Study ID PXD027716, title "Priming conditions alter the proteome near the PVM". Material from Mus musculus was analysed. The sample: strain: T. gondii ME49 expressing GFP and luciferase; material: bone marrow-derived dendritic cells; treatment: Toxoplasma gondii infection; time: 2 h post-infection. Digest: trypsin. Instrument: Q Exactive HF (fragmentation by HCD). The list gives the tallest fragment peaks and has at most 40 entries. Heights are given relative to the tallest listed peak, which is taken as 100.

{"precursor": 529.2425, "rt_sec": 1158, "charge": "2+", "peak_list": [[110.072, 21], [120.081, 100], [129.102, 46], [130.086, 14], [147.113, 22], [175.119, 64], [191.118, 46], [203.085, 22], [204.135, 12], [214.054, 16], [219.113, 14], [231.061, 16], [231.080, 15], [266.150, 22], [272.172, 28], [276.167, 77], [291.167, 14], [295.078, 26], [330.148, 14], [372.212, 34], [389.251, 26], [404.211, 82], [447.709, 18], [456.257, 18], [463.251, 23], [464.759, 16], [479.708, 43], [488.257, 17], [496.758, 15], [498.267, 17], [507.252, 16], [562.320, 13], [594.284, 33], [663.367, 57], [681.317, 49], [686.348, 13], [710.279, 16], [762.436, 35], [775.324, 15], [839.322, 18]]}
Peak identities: y1 +R at 175.12; y2 +T at 276.17; y3 +I at 389.25; y6(2+) +RDM[Oxidation] at 404.21; y7(2+) +C[Trioxidation] at 479.71; y6-CH4SO(2+) at 372.21; y7-CH4SO(2+) at 447.71
Putative IDs:
1. VC[Trioxidation]RDM[Oxidation]ITR (confidence 0.75)